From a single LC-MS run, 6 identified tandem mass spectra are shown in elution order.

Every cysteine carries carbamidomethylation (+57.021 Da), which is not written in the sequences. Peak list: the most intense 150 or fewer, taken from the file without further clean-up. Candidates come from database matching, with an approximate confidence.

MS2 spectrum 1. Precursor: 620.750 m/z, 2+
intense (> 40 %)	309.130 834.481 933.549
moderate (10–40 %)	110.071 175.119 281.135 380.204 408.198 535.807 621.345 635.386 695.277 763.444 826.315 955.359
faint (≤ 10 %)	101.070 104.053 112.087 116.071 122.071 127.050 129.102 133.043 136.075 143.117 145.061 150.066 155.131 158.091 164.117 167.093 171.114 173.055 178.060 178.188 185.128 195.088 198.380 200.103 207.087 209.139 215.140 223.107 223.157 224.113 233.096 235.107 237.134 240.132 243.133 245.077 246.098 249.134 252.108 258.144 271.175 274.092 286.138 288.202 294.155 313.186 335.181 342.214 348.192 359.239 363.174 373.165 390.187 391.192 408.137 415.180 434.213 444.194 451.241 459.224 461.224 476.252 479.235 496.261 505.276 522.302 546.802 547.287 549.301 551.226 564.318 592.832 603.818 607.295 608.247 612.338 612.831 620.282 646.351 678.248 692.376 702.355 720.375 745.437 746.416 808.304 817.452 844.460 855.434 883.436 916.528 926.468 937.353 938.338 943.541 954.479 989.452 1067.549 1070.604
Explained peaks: 175.119 -> y1 +R; 391.192 -> y3 +SE; 551.226 -> y4 +C; 608.247 -> y5 +G; 695.277 -> y6 +S; 826.315 -> y7 +M; 955.359 -> y8 +E; 173.055 -> b2 +DG; 286.138 -> b3 +L; 415.180 -> b4 +E; 158.091 -> y1-NH3; 678.248 -> y6-NH3; 808.304 -> y7-H2O; 938.338 -> y8-NH3; 145.061 -> a2; 258.144 -> a3; 104.053 -> imm(M); 112.087 -> imm(R-NH3); 133.043 -> imm(C(cam))
Top hit: DGLEMSGCSER
P(correct): 0.90
Not ruled out: none found

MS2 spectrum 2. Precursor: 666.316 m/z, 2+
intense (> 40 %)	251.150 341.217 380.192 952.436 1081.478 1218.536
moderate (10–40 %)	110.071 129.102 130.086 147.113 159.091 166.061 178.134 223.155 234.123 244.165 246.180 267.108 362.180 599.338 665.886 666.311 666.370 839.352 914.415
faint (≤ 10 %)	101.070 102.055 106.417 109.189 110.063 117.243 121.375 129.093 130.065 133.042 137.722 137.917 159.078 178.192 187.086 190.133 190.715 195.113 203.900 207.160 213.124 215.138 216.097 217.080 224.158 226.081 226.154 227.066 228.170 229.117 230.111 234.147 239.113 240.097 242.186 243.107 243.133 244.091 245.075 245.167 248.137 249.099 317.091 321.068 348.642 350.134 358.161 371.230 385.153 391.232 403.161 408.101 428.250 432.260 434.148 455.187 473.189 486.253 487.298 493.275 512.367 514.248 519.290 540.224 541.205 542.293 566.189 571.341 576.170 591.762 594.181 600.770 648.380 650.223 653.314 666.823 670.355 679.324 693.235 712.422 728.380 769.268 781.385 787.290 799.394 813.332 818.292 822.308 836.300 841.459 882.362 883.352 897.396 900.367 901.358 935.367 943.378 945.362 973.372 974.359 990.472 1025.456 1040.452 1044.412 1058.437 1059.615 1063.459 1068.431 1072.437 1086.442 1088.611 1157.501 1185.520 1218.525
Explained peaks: 147.113 -> y1 +K; 246.180 -> y2 +V; 432.260 -> y3 +W; 519.290 -> y4 +S; 679.324 -> y5 +C; 839.352 -> y6 +C; 952.436 -> y7 +I; 1081.478 -> y8 +E; 1218.536 -> y9 +H; 251.150 -> b2 +LH; 380.192 -> b3 +E; 493.275 -> b4 +I; 813.332 -> b6 +CC; 900.367 -> b7 +S; 1086.442 -> b8 +W; 1185.520 -> b9 +V; 129.102 -> y1-H2O; 130.086 -> y1-NH3; 228.170 -> y2-H2O; 1063.459 -> y8-H2O; 600.770 -> y9-H2O++; 362.180 -> b3-H2O; 882.362 -> b7-H2O; 1068.431 -> b8-H2O; 223.155 -> a2; 666.311 -> precursor++; 215.138 -> internal EI-CO; 239.113 -> internal HE-CO; 243.133 -> internal EI; 249.099 -> internal HE-H2O; 267.108 -> internal HE; 321.068 -> internal CC; 385.153 -> internal EIC-H2O; 403.161 -> internal EIC; 408.101 -> internal CCS; 434.148 -> internal ICC; 540.224 -> internal HEIC; 594.181 -> internal CCSW; 102.055 -> imm(E); 110.071 -> imm(H); 133.042 -> imm(C(cam)); 159.091 -> imm(W); 224.158 -> a2 isotope
Top hit: LHEICCSWVK
P(correct): 0.99
Not ruled out: none found

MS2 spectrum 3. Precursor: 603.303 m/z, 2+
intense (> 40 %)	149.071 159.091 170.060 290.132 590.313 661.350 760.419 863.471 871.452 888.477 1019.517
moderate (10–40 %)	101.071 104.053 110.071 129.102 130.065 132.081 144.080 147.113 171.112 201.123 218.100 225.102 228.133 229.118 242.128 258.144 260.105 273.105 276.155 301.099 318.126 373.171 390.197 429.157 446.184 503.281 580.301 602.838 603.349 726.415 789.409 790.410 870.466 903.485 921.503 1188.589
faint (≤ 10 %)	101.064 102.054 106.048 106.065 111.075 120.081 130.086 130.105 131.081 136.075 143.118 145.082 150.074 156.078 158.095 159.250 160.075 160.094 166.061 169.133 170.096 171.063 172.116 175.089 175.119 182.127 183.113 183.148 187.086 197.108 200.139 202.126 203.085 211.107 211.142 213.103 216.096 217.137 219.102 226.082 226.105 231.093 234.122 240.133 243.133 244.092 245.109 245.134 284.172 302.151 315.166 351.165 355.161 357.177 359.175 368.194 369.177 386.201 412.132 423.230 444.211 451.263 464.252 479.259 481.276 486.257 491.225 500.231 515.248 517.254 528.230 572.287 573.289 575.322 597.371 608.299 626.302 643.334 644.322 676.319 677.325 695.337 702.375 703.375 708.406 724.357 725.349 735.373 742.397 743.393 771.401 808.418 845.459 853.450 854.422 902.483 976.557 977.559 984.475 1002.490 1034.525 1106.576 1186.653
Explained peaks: 147.113 -> y1 +K; 276.155 -> y2 +E; 390.197 -> y3 +N; 503.281 -> y4 +L; 590.313 -> y5 +S; 661.350 -> y6 +A; 760.419 -> y7 +V; 888.477 -> y8 +Q; 1019.517 -> y9 +M; 318.126 -> b2 +WM; 446.184 -> b3 +Q; 129.102 -> y1-H2O; 130.086 -> y1-NH3; 258.144 -> y2-H2O; 373.171 -> y3-NH3; 486.257 -> y4-NH3; 573.289 -> y5-NH3; 643.334 -> y6-H2O; 644.322 -> y6-NH3; 743.393 -> y7-NH3; 870.466 -> y8-H2O; 871.452 -> y8-NH3; 1002.490 -> y9-NH3; 429.157 -> b3-NH3; 528.230 -> b4-NH3; 290.132 -> a2; 143.118 -> internal VA-CO; 171.112 -> internal VA; 183.113 -> internal SL-H2O; 200.139 -> internal QV-CO; 201.123 -> internal SL; 216.096 -> internal NE-CO; 226.082 -> internal NE-H2O; 228.133 -> internal QV; 244.092 -> internal NE; 260.105 -> internal MQ; 315.166 -> internal SLN; 357.177 -> internal LNE; 359.175 -> internal MQV; 386.201 -> internal QVAS; 444.211 -> internal SLNE; 101.071 -> imm(Q); 102.054 -> imm(E); 104.053 -> imm(M); 159.091 -> imm(W); 130.105 -> y1-H2O isotope; 160.094 -> imm(W) isotope; 172.116 -> internal VA isotope; 202.126 -> internal SL isotope
Top hit: WMQVASLNEK
P(correct): 0.99
Not ruled out: none found

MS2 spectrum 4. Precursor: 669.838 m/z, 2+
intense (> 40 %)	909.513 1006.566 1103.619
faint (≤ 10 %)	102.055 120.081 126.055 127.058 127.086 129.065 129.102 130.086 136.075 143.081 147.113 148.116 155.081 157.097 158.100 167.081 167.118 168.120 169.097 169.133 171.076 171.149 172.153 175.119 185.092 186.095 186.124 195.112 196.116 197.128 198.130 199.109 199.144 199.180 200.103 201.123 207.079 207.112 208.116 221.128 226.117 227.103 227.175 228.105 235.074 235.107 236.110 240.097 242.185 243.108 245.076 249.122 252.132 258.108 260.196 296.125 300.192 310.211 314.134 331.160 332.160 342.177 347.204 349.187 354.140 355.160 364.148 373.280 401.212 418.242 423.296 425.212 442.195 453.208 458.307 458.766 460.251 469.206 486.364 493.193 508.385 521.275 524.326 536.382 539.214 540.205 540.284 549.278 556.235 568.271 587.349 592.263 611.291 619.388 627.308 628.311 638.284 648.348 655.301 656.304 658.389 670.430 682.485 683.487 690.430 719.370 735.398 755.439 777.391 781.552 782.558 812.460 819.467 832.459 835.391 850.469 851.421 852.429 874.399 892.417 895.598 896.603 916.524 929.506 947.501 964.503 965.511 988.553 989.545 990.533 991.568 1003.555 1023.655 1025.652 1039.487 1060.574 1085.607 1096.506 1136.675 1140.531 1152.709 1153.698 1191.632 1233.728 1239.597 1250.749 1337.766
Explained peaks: 175.119 -> y1 +R; 347.204 -> y3 +TA; 418.242 -> y4 +A; 549.278 -> y5 +M; 648.348 -> y6 +V; 777.391 -> y7 +E; 892.417 -> y8 +D; 1039.487 -> y9 +F; 1140.531 -> y10 +T; 1239.597 -> y11 +V; 199.144 -> b2 +VV; 300.192 -> b3 +T; 401.212 -> y4-NH3; 874.399 -> y8-H2O; 171.149 -> a2; 102.055 -> imm(E); 120.081 -> imm(F); 172.153 -> a2 isotope
Top hit: VVTFDEVMATAR
P(correct): 0.90
Not ruled out: none found
Further peaks fit a co-eluting peptide: SFPPPGPAEGLLR/2 at m/z 669.36, with 235.107 -> b2; 332.160 -> b3; 458.307 -> y4; 587.349 -> y5; 658.389 -> y6; 755.439 -> y7; 812.460 -> y8; 909.513 -> y9; 1006.566 -> y10; 1103.619 -> y11

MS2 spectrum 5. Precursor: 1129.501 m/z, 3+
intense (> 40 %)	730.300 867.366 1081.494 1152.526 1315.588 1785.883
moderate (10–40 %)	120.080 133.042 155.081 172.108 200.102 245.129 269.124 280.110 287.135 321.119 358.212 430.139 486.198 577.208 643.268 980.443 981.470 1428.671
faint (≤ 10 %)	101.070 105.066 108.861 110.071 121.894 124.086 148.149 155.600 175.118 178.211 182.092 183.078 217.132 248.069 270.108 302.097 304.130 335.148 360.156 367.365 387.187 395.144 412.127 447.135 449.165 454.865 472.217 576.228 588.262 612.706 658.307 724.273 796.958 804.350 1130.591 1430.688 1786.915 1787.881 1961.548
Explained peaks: 175.118 -> y1 +R; 335.148 -> y2 +C; 643.268 -> y5 +GNH; 730.300 -> y6 +S; 867.366 -> y7 +H; 980.443 -> y8 +L; 1081.494 -> y9 +T; 1152.526 -> y10 +A; 1315.588 -> y11 +Y; 658.307 -> y11++; 1428.671 -> y12 +L; 1785.883 -> y15 +PFL; 200.102 -> b2 +QA; 287.135 -> b3 +S; 182.092 -> b2-H2O; 183.078 -> b2-NH3; 269.124 -> b3-H2O; 270.108 -> b3-NH3; 430.139 -> b4-NH3; 576.228 -> b5-H2O; 577.208 -> b5-NH3; 724.273 -> b6-NH3; 101.070 -> a1; 172.108 -> a2; 217.132 -> internal PF-CO; 245.129 -> internal PF; 248.069 -> internal SC; 302.097 -> internal ADD; 358.212 -> internal PFL; 360.156 -> internal DPF; 447.135 -> internal SEDD; 449.165 -> internal FADD; 110.071 -> imm(H); 120.080 -> imm(F); 133.042 -> imm(C(cam))
Top hit: QASCFFADDISEDDPFLLYATLHSGNHCR
P(correct): 0.99
Not ruled out: none found

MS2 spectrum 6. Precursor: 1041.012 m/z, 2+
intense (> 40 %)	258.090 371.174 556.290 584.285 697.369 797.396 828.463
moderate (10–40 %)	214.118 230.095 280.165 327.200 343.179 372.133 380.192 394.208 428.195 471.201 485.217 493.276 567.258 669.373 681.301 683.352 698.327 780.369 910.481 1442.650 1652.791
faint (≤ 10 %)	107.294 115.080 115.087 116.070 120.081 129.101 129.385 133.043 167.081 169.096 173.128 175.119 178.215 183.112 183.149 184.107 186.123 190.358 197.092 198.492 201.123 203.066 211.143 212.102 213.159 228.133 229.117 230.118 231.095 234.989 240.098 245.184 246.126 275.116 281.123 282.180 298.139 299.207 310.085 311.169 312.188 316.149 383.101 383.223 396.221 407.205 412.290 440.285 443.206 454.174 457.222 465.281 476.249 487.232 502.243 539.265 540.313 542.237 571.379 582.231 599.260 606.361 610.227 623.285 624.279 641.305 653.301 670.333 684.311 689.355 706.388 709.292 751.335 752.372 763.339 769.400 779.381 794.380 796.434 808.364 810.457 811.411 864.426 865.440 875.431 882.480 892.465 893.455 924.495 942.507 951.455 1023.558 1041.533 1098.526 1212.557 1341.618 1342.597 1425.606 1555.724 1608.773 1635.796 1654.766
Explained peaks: 175.119 -> y1 +R; 407.205 -> y3 +MT; 623.285 -> y5 +TD; 751.335 -> y6 +Q; 864.426 -> y7 +L; 951.455 -> y8 +S; 1098.526 -> y9 +F; 1212.557 -> y10 +N; 1341.618 -> y11 +E; 1442.650 -> y12 +T; 1555.724 -> y13 +L; 1652.791 -> y14 +P; 229.117 -> b2 +ID; 316.149 -> b3 +S; 1425.606 -> y12-NH3; 1635.796 -> y14-NH3; 298.139 -> b3-H2O; 201.123 -> a2; 120.081 -> imm(F); 230.118 -> b2 isotope
Top hit: IDSLPLTENFSLQTDMTR
P(correct): 0.90
Not ruled out: none found

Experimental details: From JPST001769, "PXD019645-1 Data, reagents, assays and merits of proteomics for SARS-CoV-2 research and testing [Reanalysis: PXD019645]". The digestion used trypsin. Spectra were acquired on Orbitrap Fusion Lumos.